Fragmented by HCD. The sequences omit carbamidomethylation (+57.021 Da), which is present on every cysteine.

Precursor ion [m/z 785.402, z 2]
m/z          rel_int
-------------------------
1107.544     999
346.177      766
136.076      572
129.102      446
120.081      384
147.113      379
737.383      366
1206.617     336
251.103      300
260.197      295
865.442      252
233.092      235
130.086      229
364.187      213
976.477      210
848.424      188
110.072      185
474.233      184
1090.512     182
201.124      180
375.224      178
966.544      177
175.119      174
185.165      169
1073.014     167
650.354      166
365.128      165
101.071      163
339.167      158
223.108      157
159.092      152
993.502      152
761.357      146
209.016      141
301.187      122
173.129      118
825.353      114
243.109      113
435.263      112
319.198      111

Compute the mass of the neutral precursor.
It is 1568.789 Da, since (m/z − 1.00728) × 2 gives that value.

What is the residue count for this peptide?
It has 13 residues.

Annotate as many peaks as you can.
1107.54 is y9; 346.18 is b3-H2O; 136.08 is imm Y; 129.10 is y1-H2O; 120.08 is imm F; 147.11 is y1; 737.38 is y6; 1206.62 is y10; 251.10 is b2; 260.20 is y2; 865.44 is y7; 233.09 is b2-H2O; 130.09 is y1-NH3; 364.19 is b3; 976.48 is y8-NH3; 848.42 is y7-NH3; 1090.51 is y9-NH3; 201.12 is internal SL; 375.22 is y3; 650.35 is y5; 101.07 is imm Q; 223.11 is a2; 993.50 is y8; 173.13 is internal SL-CO; 243.11 is internal NQ

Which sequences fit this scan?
{"YSLVNQQSFQDIK": "very high, 99%"}

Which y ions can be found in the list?
y1, y2, y3, y5, y6, y7, y8, y9 and y10.

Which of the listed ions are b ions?
b2 and b3.

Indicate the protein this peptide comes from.
Ras-related protein Rap-2a (RAP2A, P10114), residues 82 to 94 (other genes whose proteins hold it: 2).